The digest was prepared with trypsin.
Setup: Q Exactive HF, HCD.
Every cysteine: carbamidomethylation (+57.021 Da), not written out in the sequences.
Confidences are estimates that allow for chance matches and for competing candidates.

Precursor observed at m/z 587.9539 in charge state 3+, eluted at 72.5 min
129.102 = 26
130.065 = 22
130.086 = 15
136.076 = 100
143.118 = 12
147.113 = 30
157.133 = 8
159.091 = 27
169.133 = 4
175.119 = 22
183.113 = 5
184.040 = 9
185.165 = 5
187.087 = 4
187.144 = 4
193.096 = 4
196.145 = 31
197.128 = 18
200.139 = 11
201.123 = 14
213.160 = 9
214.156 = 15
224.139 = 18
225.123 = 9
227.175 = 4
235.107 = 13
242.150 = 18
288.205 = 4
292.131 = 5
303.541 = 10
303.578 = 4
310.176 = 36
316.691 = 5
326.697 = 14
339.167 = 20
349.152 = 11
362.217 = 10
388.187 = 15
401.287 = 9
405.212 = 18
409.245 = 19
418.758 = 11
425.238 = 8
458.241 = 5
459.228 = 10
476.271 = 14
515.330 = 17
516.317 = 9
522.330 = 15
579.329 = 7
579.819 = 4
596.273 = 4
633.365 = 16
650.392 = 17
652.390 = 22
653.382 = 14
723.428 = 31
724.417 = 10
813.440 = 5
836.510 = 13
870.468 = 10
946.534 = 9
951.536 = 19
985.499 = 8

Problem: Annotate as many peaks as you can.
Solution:
147.113	y1+
310.176	y2+
409.245	y3+
522.330	y4+
650.392	y5+
813.440	y6+
870.468	y7+
985.499	y8+
242.150	b2+
405.212	b3+
129.102	y1-H2O+
130.086	y1-NH3+
633.365	y5-NH3+
224.139	b2-H2O+
225.123	b2-NH3+
388.187	b3-NH3+
458.241	b4-H2O+
459.228	b4-NH3+
214.156	a2+
185.165	int(IV-CO)
213.160	int(IV)
235.107	int(YA)
292.131	int(YQ)
349.152	int(GYQ)
136.076	imm Y
159.091	imm W

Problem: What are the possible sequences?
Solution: QLYAWDDGYQIVYK
Reliability: very high, 99%
Other contenders: none

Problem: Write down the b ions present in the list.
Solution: b2 and b3.

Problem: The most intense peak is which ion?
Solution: m/z 136.076: imm Y, the immonium ion of tyrosine.

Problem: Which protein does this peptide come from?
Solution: Olfactomedin-like protein 3 (OLFML3, Q9NRN5), residues 383 to 396.

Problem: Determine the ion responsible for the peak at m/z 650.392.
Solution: m/z 650.392: y5+, the last 5 residues (QIVYK), charge 1+.